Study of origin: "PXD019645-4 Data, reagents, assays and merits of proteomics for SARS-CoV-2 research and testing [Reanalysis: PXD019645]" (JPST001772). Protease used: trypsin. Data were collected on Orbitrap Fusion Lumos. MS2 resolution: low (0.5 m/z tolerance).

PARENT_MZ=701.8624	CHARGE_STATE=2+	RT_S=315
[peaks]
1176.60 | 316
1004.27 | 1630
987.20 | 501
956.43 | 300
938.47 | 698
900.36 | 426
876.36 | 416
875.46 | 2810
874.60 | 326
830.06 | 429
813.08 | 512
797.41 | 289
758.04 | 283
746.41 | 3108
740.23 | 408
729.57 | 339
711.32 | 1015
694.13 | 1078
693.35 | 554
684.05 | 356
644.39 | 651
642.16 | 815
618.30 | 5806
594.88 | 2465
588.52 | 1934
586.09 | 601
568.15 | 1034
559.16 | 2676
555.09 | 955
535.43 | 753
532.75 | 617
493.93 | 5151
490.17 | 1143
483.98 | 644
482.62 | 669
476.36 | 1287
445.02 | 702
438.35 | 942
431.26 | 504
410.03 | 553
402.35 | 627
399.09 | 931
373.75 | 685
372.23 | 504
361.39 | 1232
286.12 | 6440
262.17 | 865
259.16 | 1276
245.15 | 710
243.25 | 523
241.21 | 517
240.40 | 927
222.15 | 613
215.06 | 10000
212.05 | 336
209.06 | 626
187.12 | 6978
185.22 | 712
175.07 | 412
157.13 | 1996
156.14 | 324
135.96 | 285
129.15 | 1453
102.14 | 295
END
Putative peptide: DVAIEEKQEVSR (prob. 99%)
Modifications: none | Formula: C58H99N17O23 | Bonds covered: 11 of 11 | Precursor neutral mass: 1401.710 Da | Residues the ladder does not order: none
Annotation: 157.13 -> y1-H2O, 175.07 -> y1, 187.12 -> a2, 215.06 -> b2, 245.15 -> y2-NH3, 262.17 -> y2, 286.12 -> b3, 361.39 -> y3, 373.75 -> y6++, 399.09 -> b4, 438.35 -> y7++, 490.17 -> y4, 493.93 -> y8-H2O++, 559.16 -> y9++, 594.88 -> y10++, 618.30 -> y5, 644.39 -> y11++, 746.41 -> y6, 875.46 -> y7, 876.36 -> y7 iso1